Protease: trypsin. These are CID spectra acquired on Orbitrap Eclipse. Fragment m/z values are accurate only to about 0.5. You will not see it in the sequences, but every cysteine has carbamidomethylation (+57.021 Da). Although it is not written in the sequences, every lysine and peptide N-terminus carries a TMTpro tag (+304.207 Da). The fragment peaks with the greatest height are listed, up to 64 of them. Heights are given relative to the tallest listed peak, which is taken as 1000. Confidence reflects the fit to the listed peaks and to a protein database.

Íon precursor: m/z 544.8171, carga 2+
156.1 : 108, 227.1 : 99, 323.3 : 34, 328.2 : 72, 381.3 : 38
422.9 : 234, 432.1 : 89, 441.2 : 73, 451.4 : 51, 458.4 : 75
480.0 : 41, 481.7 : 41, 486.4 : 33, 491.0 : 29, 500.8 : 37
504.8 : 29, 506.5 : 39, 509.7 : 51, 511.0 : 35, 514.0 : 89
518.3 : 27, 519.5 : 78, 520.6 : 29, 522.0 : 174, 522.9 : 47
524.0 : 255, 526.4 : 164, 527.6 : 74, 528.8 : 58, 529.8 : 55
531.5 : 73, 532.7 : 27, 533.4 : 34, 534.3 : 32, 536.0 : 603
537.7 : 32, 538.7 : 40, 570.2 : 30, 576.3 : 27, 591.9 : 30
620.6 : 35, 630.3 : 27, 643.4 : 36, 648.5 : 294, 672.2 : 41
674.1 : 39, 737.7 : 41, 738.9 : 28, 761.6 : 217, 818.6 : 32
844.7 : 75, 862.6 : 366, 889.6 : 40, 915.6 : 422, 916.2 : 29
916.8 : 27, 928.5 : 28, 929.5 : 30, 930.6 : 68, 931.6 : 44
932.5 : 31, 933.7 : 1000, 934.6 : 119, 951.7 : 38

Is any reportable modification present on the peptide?
Nope.

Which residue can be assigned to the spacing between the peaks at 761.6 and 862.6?
The distance between the peaks is 101.0, which fits the residue mass of threonine (T), 101.0.

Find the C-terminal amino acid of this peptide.
Histidine, written H.

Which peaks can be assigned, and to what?
156.1 = y1 +H | 227.1 = y2 +A | 328.2 = y3 +T | 519.5 = b2 +TI | 648.5 = b3 +E | 761.6 = b4 +L | 862.6 = b5 +T | 933.7 = b6 +A | 844.7 = b5-H2O | 915.6 = b6-H2O | 536.0 = prec-H2O^2 | 520.6 = b2 iso1 | 934.6 = b6 iso1

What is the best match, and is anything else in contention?
TIELTAH, 95%

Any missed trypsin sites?
No, none.

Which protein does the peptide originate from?
Aquaporin-5 (Aqp5, Q9WTY4), residues 259 to 265.

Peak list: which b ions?
b2, b3, b4, b5 and b6.